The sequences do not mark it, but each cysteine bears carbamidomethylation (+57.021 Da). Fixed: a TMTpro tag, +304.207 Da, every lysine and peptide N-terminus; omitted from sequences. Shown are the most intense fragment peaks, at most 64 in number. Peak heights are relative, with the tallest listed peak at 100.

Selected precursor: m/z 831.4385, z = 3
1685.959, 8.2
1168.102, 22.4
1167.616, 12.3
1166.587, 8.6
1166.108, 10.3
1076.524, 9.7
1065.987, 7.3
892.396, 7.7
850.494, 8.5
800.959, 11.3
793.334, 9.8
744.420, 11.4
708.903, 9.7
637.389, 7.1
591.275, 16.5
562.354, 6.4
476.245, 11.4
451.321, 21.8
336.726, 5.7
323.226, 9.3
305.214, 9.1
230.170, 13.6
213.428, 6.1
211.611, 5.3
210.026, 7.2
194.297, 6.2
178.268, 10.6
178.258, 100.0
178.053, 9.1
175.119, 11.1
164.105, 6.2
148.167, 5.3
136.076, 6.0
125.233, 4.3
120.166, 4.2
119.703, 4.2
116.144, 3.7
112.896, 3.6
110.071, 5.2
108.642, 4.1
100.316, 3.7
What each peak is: {"y1": 175.12, "whole tag": 305.21, "y4": 476.25, "y5": 591.28, "b8++": 708.90, "b9++": 744.42, "y7": 793.33, "b10++": 800.96, "b11++": 850.49, "y8": 892.40, "y10": 1076.52}
Sequence: TKFGSTADALVSDDEATR
Confidence: fairly high, 90%
PTMs: only the fixed ones; Theoretical neutral mass: 2491.3051 Da; Bonds covered: 7 of 17; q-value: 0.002; Source protein: Transport and Golgi organization protein 1 homolog (Mia3, Q8BI84); Species: Mus musculus; Residues the ladder does not order: T1-D8, S12-D13, E15-T17

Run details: The sample was obtained from Mus musculus. Conditions of this sample: material: heart. Proteins were proteolysed with trypsin. MS/MS on Orbitrap Fusion Lumos, fragmentation by HCD.